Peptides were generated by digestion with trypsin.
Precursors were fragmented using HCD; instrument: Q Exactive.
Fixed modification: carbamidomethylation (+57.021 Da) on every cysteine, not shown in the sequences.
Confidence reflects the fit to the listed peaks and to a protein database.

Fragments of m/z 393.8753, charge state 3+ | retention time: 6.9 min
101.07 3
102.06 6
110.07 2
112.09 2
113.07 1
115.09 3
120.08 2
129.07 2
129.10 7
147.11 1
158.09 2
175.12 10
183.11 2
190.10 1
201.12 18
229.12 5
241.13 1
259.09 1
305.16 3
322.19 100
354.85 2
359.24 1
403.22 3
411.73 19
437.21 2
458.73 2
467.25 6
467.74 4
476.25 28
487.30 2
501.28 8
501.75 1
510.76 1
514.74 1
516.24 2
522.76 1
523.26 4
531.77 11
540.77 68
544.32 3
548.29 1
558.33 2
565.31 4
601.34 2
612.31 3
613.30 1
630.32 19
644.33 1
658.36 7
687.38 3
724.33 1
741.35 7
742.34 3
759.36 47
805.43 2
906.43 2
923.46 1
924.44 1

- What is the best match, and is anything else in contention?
    VEETRKDFR, 0.99

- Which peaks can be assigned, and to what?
  322.19 [y(2)], 540.77 [y(8)^2], 476.25 [y(7)^2], 411.73 [y(6)^2], 201.12 [a(2)], 531.77 [y(8)-H2O^2], 175.12 [y(1)], 501.28 [int(TRKD)], 467.25 [y(7)-H2O^2], 102.06 [imm(E)], 229.12 [b(2)], 467.74 [y(7)-NH3^2], 565.31 [y(4)], 305.16 [y(2)-NH3], 403.22 [y(6)-NH3^2], 437.21 [y(3)], 120.08 [imm(F)], 158.09 [y(1)-NH3], 112.09 [imm(R-NH3)], 805.43 [y(6)-NH3], 516.24 [int(EETR)], 548.29 [y(4)-NH3], 259.09 [int(EE)]

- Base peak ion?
  The ion at m/z 322.19 is y(2), corresponding to the last 2 residues (FR), charge 1+.